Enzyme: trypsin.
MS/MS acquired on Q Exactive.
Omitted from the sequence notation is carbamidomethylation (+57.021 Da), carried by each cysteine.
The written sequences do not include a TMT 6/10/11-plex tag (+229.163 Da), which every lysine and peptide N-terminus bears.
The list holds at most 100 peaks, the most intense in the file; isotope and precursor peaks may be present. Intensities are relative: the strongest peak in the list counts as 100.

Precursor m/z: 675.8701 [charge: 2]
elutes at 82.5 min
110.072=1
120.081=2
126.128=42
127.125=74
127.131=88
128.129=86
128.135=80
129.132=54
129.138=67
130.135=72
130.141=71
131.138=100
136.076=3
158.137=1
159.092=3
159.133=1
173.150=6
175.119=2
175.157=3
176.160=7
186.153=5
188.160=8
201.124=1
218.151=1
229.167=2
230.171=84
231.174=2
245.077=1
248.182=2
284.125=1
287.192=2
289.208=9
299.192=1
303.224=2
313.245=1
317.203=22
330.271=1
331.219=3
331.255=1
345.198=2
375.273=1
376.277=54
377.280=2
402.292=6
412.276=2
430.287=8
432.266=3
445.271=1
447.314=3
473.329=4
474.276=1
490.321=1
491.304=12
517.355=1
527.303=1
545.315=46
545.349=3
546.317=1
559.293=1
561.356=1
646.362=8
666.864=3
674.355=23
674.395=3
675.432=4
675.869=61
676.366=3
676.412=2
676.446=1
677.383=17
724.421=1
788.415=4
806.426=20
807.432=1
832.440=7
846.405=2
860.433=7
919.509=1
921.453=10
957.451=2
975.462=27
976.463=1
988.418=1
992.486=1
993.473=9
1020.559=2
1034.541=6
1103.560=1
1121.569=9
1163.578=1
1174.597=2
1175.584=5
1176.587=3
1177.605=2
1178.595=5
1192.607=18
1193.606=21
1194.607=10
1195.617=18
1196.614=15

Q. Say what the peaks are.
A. reporter (126.128) | reporter (127.125) | reporter (127.131) | reporter (128.129) | reporter (128.135) | reporter (129.132) | reporter (129.138) | reporter (130.135) | reporter (130.141) | reporter (131.138) | Imm-W (159.092) | cleaved tag (230.171) | cleaved tag isotope (231.174) | int(DE) (245.077) | a1 (289.208) | b1 (317.203) | y1 (376.277) | y1 isotope (377.280) | a2 (402.292) | b2-H2O (412.276) | b2 (430.287) | y2-NH3 (474.276) | y2 (491.304) | b3-H2O (527.303) | b3 (545.315) | b3 isotope (546.317) | precursor-H2O++ (666.864) | precursor++ (675.869) | precursor++ isotope (676.366) | y4-H2O (788.415) | y4 (806.426) | y4 isotope (807.432) | a5 (832.440) | b5 (860.433) | y5 (921.453) | b6-H2O (957.451) | b6 (975.462) | b6 isotope (976.463) | y6 (1034.541)

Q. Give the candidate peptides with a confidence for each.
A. SLDEWDK, probability 95%

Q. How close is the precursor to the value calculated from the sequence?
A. Theory gives m/z 675.8689; the error is then +1.8 ppm.

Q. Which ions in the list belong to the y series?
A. y1, y2, y4, y5 and y6.

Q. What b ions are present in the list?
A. b1, b2, b3, b5 and b6.